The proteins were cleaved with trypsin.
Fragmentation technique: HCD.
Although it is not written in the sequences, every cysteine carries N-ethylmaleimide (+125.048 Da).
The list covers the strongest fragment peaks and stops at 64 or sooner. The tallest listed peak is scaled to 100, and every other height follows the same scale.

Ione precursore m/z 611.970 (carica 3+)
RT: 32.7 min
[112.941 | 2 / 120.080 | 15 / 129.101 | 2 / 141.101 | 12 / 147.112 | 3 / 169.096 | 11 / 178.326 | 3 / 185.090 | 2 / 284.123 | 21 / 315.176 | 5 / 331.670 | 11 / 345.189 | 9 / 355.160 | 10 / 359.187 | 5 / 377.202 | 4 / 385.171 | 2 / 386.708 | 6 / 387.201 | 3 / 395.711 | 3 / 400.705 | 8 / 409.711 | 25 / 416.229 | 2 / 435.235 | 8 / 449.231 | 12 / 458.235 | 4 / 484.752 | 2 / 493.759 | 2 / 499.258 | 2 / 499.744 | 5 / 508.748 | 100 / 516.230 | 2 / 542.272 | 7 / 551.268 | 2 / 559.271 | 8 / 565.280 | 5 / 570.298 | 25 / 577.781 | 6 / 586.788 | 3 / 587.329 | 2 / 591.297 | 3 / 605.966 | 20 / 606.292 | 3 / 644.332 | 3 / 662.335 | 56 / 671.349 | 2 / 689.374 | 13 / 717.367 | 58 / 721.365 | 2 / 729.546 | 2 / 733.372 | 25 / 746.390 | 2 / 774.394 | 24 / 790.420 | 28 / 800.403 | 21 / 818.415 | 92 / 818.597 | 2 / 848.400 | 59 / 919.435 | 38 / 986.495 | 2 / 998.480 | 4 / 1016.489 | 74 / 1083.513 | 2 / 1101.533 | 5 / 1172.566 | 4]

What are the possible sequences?
SARPSAFTPADAPSTTEK
Conf.: confident, 99%
Close rivals: none

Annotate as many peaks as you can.
immonium F at 120.080, y1-H2O at 129.101, int(PA-CO) at 141.101, y1 at 147.112, int(PA) at 169.096, int(PS) at 185.090, int(PAD) at 284.123, b3 at 315.176, y6++ at 331.670, int(PADA) at 355.160, b7++ at 359.187, y3 at 377.202, int(TPAD) at 385.171, b8-H2O++ at 400.705, b8++ at 409.711, b9-H2O++ at 449.231, b9++ at 458.235, b10-H2O++ at 484.752, b10++ at 493.759, b5 at 499.258, y10-H2O++ at 499.744, y10++ at 508.748, int(PSTTE) at 516.230, b11++ at 551.268, y11++ at 559.271, y5 at 565.280, b6 at 570.298, b12-H2O++ at 577.781, b12++ at 586.788, precursor-H2O+++ at 605.966, precursor-NH3+++ at 606.292, y6 at 662.335, a7 at 689.374, b7 at 717.367, y7 at 733.372, a8 at 790.420, b8-H2O at 800.403, b8 at 818.415, y8 at 848.400, y9 at 919.435, b10 at 986.495, y10-H2O at 998.480, y10 at 1016.489, b11-H2O at 1083.513, b11 at 1101.533, b12 at 1172.566

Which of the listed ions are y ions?
y1, y3, y5, y6, y7, y8, y9, y10 and y11.